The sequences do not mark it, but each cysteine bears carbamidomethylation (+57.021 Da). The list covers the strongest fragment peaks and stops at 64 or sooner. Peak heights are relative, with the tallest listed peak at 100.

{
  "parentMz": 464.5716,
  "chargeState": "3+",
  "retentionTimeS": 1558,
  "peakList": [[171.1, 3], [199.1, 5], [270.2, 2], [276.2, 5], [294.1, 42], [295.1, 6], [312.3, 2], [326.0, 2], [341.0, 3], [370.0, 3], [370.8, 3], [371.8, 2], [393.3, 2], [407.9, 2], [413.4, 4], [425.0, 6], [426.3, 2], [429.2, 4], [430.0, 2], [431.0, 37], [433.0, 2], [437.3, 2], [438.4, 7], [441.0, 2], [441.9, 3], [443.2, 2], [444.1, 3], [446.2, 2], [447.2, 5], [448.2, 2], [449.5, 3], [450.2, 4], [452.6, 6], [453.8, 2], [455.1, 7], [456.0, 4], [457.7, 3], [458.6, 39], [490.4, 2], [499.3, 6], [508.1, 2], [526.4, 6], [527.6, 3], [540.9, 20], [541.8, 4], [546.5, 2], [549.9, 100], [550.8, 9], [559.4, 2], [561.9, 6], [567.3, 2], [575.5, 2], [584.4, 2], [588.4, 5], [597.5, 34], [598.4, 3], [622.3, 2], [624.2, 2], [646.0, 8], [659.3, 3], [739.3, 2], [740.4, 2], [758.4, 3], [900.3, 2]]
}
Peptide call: TPAATVFHTGDFK (prob. 99%)
Modified residues: none
Chemical formula: C64H94N16O19
Matched intensity: 67%
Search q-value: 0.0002
From protein: Ribonuclease J (rnj, A0ABT5UKA3)
Residues: 181-193
Species: Eubacterium limosum
Precursor neutral mass: 1390.693 Da
Labelled peaks:
b2	199.1
b3	270.2
y2	294.1
b4	341.0
b8++	413.4
y7++	426.3
y12+++	431.0
precursor-H2O+++	458.6
y9++	526.4
b11-H2O++	540.9
b11++	549.9
y10++	561.9
y5	567.3
y11++	597.5
y12++	646.0

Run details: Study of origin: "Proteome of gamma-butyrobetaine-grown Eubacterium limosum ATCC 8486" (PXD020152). The sample derives from Eubacterium limosum. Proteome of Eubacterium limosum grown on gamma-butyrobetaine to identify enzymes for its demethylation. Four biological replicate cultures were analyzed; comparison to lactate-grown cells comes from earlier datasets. Digestion: trypsin. Which instrument? Orbitrap Fusion. Fragment m/z values are accurate only to about 0.5.